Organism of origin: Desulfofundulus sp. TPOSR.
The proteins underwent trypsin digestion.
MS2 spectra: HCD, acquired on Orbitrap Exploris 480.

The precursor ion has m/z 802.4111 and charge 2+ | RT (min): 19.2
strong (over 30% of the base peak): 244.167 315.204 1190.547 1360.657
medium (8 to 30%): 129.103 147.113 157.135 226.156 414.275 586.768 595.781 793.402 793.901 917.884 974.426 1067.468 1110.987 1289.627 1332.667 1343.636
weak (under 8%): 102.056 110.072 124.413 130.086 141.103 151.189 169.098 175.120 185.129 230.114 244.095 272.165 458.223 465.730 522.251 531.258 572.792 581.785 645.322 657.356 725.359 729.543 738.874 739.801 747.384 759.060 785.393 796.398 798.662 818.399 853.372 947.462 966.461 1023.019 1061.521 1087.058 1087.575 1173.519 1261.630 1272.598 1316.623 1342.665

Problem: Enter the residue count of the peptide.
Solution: It has 14 residues.

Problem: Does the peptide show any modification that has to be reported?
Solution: No, none to report.

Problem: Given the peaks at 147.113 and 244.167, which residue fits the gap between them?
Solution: Between the peaks lies a gap of 97.054, matching proline (P), for which the residue mass is 97.053.

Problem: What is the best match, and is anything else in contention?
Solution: QTVRDFAENEVAPK (99%)

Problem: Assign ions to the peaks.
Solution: [(244.167, "y2"), (1360.657, "b12"), (315.204, "y3"), (1190.547, "b10"), (793.901, "precursor-17^2"), (595.781, "b10^2"), (129.103, "y1-18"), (1289.627, "b11"), (1332.667, "a12"), (793.402, "precursor-18^2"), (226.156, "y2-18"), (586.768, "b10-18^2"), (147.113, "y1"), (1343.636, "b12-17"), (414.275, "y4"), (531.258, "b9^2"), (947.462, "b8"), (1261.630, "a11"), (1272.598, "b11-17"), (244.095, "internal EN"), (1342.665, "b12-18"), (1173.519, "b10-17"), (141.103, "internal AP-28"), (522.251, "b9-18^2"), (657.356, "y6"), (1061.521, "b9"), (130.086, "y1-17"), (102.056, "Imm-E"), (465.730, "b8-17^2"), (747.384, "b6"), (645.322, "b11^2"), (169.098, "internal AP"), (230.114, "b2")]

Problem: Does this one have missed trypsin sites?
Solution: Cleavage did not occur after R4; the total is 1.